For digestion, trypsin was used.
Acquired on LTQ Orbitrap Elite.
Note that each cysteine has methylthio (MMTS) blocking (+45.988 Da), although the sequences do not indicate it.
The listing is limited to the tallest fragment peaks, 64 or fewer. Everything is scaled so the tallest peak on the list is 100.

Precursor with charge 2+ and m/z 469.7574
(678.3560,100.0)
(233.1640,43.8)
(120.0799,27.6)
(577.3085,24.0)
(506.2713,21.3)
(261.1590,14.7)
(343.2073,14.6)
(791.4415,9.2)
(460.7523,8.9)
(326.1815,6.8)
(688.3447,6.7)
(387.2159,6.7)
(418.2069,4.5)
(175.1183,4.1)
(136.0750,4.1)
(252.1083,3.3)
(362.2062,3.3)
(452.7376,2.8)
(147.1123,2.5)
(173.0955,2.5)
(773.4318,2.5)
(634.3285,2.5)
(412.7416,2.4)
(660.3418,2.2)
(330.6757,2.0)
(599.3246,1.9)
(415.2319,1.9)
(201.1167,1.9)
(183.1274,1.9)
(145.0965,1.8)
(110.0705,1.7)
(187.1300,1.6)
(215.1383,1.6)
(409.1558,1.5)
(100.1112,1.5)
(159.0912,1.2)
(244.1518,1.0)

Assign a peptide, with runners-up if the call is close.
FLTAYPAR
ID confidence: near certain, 99%

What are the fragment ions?
immonium F at 120.0799 | immonium Y at 136.0750 | y1 at 175.1183 | internal LT at 215.1383 | a2 at 233.1640 | b2 at 261.1590 | y3-NH3 at 326.1815 | y6-H2O++ at 330.6757 | y3 at 343.2073 | b3 at 362.2062 | y7-H2O++ at 387.2159 | b4-H2O at 415.2319 | prec-H2O++ at 460.7523 | y4 at 506.2713 | y5 at 577.3085 | y6-H2O at 660.3418 | y6 at 678.3560 | y7-H2O at 773.4318 | y7 at 791.4415

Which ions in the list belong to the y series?
y1, y3, y4, y5, y6 and y7.

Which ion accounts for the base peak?
Ion: y6. m/z: 678.3560. Corresponds to the last 6 residues (TAYPAR), charge 1+.

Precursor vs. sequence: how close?
theoretical_mz=469.7584; error=-2.0 ppm.

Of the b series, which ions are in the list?
b2 and b3.